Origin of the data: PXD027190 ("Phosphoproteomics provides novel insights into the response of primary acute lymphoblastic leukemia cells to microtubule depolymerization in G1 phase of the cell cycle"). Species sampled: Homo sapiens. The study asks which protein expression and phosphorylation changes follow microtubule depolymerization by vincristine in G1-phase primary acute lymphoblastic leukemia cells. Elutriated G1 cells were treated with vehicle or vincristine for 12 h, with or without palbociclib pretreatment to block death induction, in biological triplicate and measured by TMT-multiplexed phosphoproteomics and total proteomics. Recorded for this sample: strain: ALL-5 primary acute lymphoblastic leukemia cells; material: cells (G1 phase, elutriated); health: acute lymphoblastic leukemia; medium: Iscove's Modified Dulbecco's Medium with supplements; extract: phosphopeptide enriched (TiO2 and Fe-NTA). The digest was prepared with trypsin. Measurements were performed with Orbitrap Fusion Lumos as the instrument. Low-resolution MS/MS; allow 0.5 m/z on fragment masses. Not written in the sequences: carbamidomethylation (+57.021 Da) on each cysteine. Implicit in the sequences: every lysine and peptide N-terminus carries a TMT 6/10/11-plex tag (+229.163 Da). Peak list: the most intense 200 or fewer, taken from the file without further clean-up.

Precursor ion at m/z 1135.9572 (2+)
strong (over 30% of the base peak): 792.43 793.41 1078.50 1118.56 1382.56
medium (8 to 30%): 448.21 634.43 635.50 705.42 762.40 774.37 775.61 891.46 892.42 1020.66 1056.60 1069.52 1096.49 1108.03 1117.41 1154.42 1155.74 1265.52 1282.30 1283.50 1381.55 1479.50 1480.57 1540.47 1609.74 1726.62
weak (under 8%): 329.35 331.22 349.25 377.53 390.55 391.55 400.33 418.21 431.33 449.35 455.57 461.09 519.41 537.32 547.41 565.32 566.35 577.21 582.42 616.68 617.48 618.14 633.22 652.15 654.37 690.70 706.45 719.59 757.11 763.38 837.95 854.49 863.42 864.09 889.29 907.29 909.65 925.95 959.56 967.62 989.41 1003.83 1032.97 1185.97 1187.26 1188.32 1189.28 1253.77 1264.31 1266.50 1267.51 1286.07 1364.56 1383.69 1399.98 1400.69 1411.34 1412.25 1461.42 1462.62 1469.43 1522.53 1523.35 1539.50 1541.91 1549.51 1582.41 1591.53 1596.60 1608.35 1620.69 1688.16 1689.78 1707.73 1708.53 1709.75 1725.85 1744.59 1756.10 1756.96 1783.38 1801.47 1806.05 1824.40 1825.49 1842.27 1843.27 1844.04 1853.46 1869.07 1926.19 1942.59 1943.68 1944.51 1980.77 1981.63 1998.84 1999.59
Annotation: 448.21 [y4+], 577.21 [y5+ +E], 705.42 [y7+ +AG], 792.43 [y8+ +S], 907.29 [y9+ +D], 1154.42 [y11+ +SC], 1282.30 [y12+ +Q], 331.22 [b1+ +T], 418.21 [b2+ +S], 565.32 [b3+ +F], 989.41 [b6+ +S(ph)QE], 1117.41 [b7+ +Q], 1364.56 [b9+ +SC], 1479.50 [b10+ +D], 774.37 [y8-H2O+], 889.29 [y9-H2O+], 1265.52 [y12-NH3+], 1522.53 [y14-NH3+], 547.41 [b3-H2O+], 762.40 [b5-H3PO4+], 891.46 [b6-H3PO4+], 1381.55 [b10-H3PO4+], 1461.42 [b10-H2O+], 1462.62 [b10-NH3+], 1620.69 [b12-NH3+], 1596.60 [b13-H3PO4+], 1725.85 [b14-H3PO4+], 1998.84 [b17-H3PO4+], 537.32 [a3+], 634.43 [b4-H3PO4+ or y6+], 566.35 [b3+ iso1], 706.45 [y7+ iso1], 763.38 [b5-H3PO4+ iso1], 793.41 [y8+ iso1], 892.42 [b6-H3PO4+ iso1], 1523.35 [y14-NH3+ iso1]
Peptide call: TSFS(ph)QEQSCDSAGEGSER, 0.90 or TS(ph)FSQEQSCDSAGEGSER, 0.05
Modified residues: phosphorylation on S4; Molecular formula: C83[13C]4H137N25[15N]O41PS; Theoretical neutral mass: 2269.8997 Da; Precursor error: +0.0 ppm; Cleavages seen: 10 of 17; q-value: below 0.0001; Protein: Rho GTPase-activating protein 12 (ARHGAP12, Q8IWW6); Position in protein: 191-208; Observed mass: 2269.900 Da; Stretches of unproven order: S4-E6, S8-C9, A12-G13, G15-R18